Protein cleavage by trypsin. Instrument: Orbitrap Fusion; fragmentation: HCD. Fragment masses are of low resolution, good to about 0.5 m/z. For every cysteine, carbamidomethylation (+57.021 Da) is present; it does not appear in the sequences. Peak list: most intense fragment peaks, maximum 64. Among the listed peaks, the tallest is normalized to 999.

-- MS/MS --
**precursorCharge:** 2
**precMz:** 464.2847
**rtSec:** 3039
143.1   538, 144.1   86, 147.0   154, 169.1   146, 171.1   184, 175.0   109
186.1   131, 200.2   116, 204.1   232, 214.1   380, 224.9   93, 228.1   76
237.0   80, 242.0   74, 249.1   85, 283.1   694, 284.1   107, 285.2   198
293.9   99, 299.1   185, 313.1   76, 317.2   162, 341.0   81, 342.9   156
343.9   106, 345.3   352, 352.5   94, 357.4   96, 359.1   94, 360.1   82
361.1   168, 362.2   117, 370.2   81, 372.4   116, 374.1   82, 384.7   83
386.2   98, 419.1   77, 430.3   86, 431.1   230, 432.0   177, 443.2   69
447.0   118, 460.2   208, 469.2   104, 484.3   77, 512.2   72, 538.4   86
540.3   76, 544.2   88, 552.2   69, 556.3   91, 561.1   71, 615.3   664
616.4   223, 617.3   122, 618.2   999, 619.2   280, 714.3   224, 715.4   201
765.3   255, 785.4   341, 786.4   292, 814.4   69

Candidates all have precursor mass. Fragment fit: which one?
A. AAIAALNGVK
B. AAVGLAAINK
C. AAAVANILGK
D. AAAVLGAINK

It is C, AAAVANILGK.

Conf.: very strong
Marked peaks: 143.1 [b2], 147.0 [y1], 186.1 [a3 or y2-H2O], 204.1 [y2], 214.1 [b3], 285.2 [a4], 299.1 [y3-H2O], 313.1 [b4], 317.2 [y3], 430.3 [y4], 544.2 [y5], 615.3 [y6], 616.4 [y6 isotope], 714.3 [y7], 785.4 [y8]